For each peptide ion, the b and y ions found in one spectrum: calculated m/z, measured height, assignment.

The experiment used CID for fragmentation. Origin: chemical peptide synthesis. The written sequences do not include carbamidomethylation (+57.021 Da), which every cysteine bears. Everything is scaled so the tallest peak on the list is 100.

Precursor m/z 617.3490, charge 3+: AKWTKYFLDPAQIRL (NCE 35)
200.1394(5) b2; 201.1472(1) y3 2+; 244.1368(1) b4 2+;
265.1765(1) y4 2+; 288.2030(2) y2; 349.2214(22) y6 2+;
386.2187(2) b3; 389.7159(1) b6 2+; 401.2871(5) y3;
406.7349(5) y7 2+; 463.2502(2) b7 2+; 463.2769(2) y8 2+;
487.2664(16) b4; 519.7922(7) b8 2+; 529.3456(9) y4;
577.3057(53) b9 2+; 600.3828(11) y5; 625.8320(1) b10 2+;
661.3506(3) b11 2+; 682.3903(6) y11 2+; 697.4355(53) y6;
725.3799(4) b12 2+; 732.9141(13) y12 2+; 778.4246(1) b6;
781.9219(1) b13 2+; 812.4625(13) y7; 825.9537(100) y13 2+;
925.4930(4) b7; 925.5466(4) y8; 1038.5771(3) b8;
1072.6150(1) y9; 1153.6040(8) b9; 1235.6783(1) y10;
1250.6569(1) b10; 1363.7732(1) y11; 1449.7526(1) b12

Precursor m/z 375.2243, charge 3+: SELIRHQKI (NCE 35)
132.1019(1) y1; 217.0819(13) b2; 260.1969(1) y2;
263.1608(1) y4 2+; 300.1792(1) b5 2+; 330.1660(2) b3;
341.2114(5) y5 2+; 368.7086(1) b6 2+; 397.7534(19) y6 2+;
432.7379(1) b7 2+; 443.2500(1) b4; 454.2954(100) y7 2+;
496.7854(5) b8 2+; 518.8167(9) y8 2+; 525.3143(1) y4;
599.3511(1) b5; 681.4155(1) y5; 736.4100(1) b6;
794.4995(1) y6; 864.4686(1) b7

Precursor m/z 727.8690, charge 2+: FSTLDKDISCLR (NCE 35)
235.1077(4) b2; 288.2030(3) y2; 336.1554(5) b3;
346.6843(1) b6 2+; 382.1920(2) y6 2+; 404.1978(3) b7 2+;
446.2395(12) y7 2+; 448.2337(11) y3; 449.2395(5) b4;
503.7529(10) y8 2+; 504.2558(8) b9 2+; 535.2657(61) y4;
560.2950(22) y9 2+; 564.2664(17) b5; 584.2712(6) b10 2+;
610.8188(73) y10 2+; 648.3497(82) y5; 654.3348(45) y11 2+;
692.3614(20) b6; 763.3767(100) y6; 807.3883(36) b7;
891.4717(75) y7; 920.4724(19) b8; 1006.4986(80) y8;
1007.5044(38) b9; 1119.5826(17) y9; 1167.5350(4) b10;
1220.6304(7) y10; 1280.6191(7) b11; 1307.6624(7) y11

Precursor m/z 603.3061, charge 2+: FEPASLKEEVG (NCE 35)
175.1077(1) y2; 277.1183(15) b2; 281.1476(1) y5 2+;
304.1503(1) y3; 374.1711(1) b3; 381.2056(1) y7 2+;
387.2133(1) b7 2+; 433.1929(1) y4; 445.2082(2) b4;
451.7346(1) b8 2+; 465.2505(100) y9 2+; 516.2559(3) b9 2+;
529.7719(1) y10 2+; 532.2402(2) b5; 561.2878(4) y5;
565.7900(26) b10 2+; 645.3243(4) b6; 674.3719(3) y6;
761.4039(6) y7; 773.4192(1) b7; 832.4411(2) y8;
902.4618(1) b8; 929.4938(44) y9; 1031.5044(4) b9;
1058.5364(1) y10; 1130.5729(1) b10

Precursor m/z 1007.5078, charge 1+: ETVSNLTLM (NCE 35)
330.1660(1) b3; 364.1901(1) y3; 417.1980(1) b4;
477.2741(3) y4; 531.2409(2) b5; 591.3171(10) y5;
644.3250(27) b6; 678.3491(10) y6; 745.3727(31) b7;
777.4175(6) y7; 858.4567(100) b8; 878.4652(1) y8

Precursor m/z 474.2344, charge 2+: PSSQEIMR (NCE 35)
175.1190(8) y1; 185.0921(18) b2; 272.1241(3) b3;
306.1594(16) y2; 338.6760(2) y5 2+; 382.1920(5) y6 2+;
400.1827(7) b4; 419.2435(25) y3; 425.7080(2) y7 2+;
529.2253(9) b5; 548.2861(27) y4; 642.3093(7) b6;
676.3447(18) y5; 763.3767(100) y6; 773.3498(7) b7;
850.4088(60) y7

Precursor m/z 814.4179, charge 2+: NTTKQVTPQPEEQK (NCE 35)
275.1714(5) y2; 317.1456(3) b3; 387.2112(2) b7 2+;
404.2140(5) y3; 428.2140(1) y7 2+; 435.7376(1) b8 2+;
445.2405(4) b4; 499.7669(1) b9 2+; 528.2720(1) y9 2+;
533.2566(2) y4; 548.2933(1) b10 2+; 573.2991(14) b5;
592.3013(1) y10 2+; 630.3093(66) y5; 656.3488(11) y11 2+;
672.3675(27) b6; 677.3359(1) b12 2+; 706.8726(15) y12 2+;
741.3652(7) b13 2+; 757.3965(8) y13 2+; 758.3679(3) y6;
773.4152(35) b7; 855.4207(100) y7; 870.4680(1) b8;
956.4683(86) y8; 998.5266(29) b9; 1055.5367(37) y9;
1095.5793(1) b10; 1183.5953(30) y10; 1224.6219(8) b11;
1311.6903(6) y11; 1353.6644(13) b12; 1412.7380(2) y12;
1481.7230(3) b13

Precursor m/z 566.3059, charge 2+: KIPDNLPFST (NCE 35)
207.0975(7) y2; 242.1863(28) b2; 284.6581(1) b5 2+;
339.2391(1) b3; 341.2001(1) b6 2+; 354.1660(2) y3;
451.2187(83) y4; 454.2660(9) b4; 463.2607(3) b8 2+;
506.7767(50) b9 2+; 564.3028(1) y5; 568.3090(3) b5;
678.3457(3) y6; 681.3930(100) b6; 778.4457(5) b7;
793.3727(3) y7; 890.4254(99) y8; 925.5142(57) b8;
1003.5095(1) y9; 1012.5462(20) b9

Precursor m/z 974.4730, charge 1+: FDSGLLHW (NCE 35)
342.1561(25) y2; 350.1347(1) b3; 407.1561(1) b4;
455.2401(8) y3; 520.2402(2) b5; 568.3242(2) y4;
625.3456(3) y5; 633.3243(5) b6; 712.3777(68) y6;
770.3832(100) b7; 827.4046(2) y7

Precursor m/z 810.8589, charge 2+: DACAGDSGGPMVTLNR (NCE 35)
289.1619(6) y2; 347.1020(6) b3; 402.2459(13) y3;
418.1391(4) b4; 444.2420(1) y8 2+; 475.1606(5) b5;
503.2936(100) y4; 516.2687(1) y10 2+; 590.1875(12) b6;
602.2930(13) y12 2+; 602.3621(13) y5; 637.8115(4) y13 2+;
677.2195(14) b7; 717.8268(27) y14 2+; 733.4025(3) y6;
734.2410(10) b8; 753.3454(2) y15 2+; 791.2625(12) b9;
830.4553(23) y7; 887.4767(19) y8; 888.3152(7) b10;
944.4982(27) y9; 1019.3557(7) b11; 1031.5303(23) y10;
1118.4241(68) b12; 1146.5571(9) y11; 1203.5786(20) y12;
1219.4718(9) b13; 1274.6157(11) y13; 1332.5559(11) b14;
1434.6464(1) y14; 1446.5988(4) b15

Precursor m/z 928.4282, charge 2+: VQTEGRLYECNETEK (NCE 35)
276.1554(2) y2; 329.1819(2) b3; 377.2031(20) y3;
455.1846(2) y7 2+; 458.2245(4) b4; 474.2509(2) b8 2+;
506.2457(5) y4; 515.2460(1) b5; 593.2582(1) y9 2+;
620.2886(13) y5; 671.3088(26) y10 2+; 671.3471(26) b6;
699.8195(26) y11 2+; 740.3303(7) b12 2+; 764.3408(15) y12 2+;
780.3193(58) y6; 784.4312(21) b7; 790.8541(2) b13 2+;
814.8647(27) y13 2+; 855.3754(8) b14 2+; 878.8940(10) y14 2+;
909.3618(22) y7; 947.4945(54) b8; 1072.4252(22) y8;
1076.5371(100) b9; 1185.5093(20) y9; 1236.5677(21) b10;
1341.6104(2) y10; 1350.6107(25) b11; 1398.6318(21) y11;
1479.6533(59) b12; 1527.6744(3) y12; 1580.7009(35) b13;
1628.7220(17) y13; 1709.7435(38) b14

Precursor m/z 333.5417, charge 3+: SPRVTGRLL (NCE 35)
132.1019(2) y1; 171.1002(1) b3 2+; 185.0921(2) b2;
201.1472(1) y3 2+; 220.6344(4) b4 2+; 229.6579(1) y4 2+;
245.1860(1) y2; 271.1583(10) b5 2+; 280.1818(7) y5 2+;
299.6690(1) b6 2+; 329.7159(1) y6 2+; 341.1932(2) b3;
377.7196(3) b7 2+; 401.2871(1) y3; 407.7665(22) y7 2+;
440.2616(6) b4; 456.2929(100) y8 2+; 458.3085(28) y4;
541.3093(1) b5; 559.3562(8) y5; 598.3307(1) b6;
658.4246(1) y6

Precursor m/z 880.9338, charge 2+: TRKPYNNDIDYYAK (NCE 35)
258.1561(2) b2; 381.2133(14) y3; 386.2510(7) b3;
444.2109(1) y7 2+; 483.3038(1) b4; 495.2436(4) b8 2+;
544.2766(76) y4; 551.7856(2) b9 2+; 558.2538(1) y9 2+;
609.2991(10) b10 2+; 646.3671(7) b5; 659.3035(13) y5;
690.8307(15) b11 2+; 752.3594(4) y12 2+; 760.4100(8) b6;
772.3624(61) b12 2+; 772.3876(61) y6; 807.8810(37) b13 2+;
830.4099(1) y13 2+; 874.4530(6) b7; 887.4146(1) y7;
989.4799(63) b8; 1001.4575(4) y8; 1102.5640(14) b9;
1115.5004(3) y9; 1217.5909(100) b10; 1278.5637(1) y10;
1375.6165(12) y11; 1380.6543(18) b11; 1503.7114(8) y12;
1543.7175(18) b12; 1614.7546(7) b13

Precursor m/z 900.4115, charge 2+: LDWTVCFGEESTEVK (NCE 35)
375.2238(2) y3; 411.1980(3) y7 2+; 415.1976(3) b3;
439.7087(1) y8 2+; 476.2715(5) y4; 513.2429(1) y9 2+;
516.2453(6) b4; 563.3035(10) y5; 593.2582(1) y10 2+;
615.3137(15) b5; 642.7925(1) y11 2+; 692.3461(11) y6;
693.3163(3) y12 2+; 775.3444(8) b6; 786.3560(36) y13 2+;
821.3887(9) y7; 843.8694(2) y14 2+; 878.4102(52) y8;
922.4128(9) b7; 979.4342(3) b8; 1025.4786(30) y9;
1108.4768(5) b9; 1185.5093(100) y10; 1237.5194(6) b10;
1284.5776(23) y11; 1324.5514(4) b11; 1385.6254(14) y12;
1425.5991(2) b12; 1554.6417(4) b13; 1571.7046(1) y13;
1653.7101(6) b14; 1686.7316(1) y14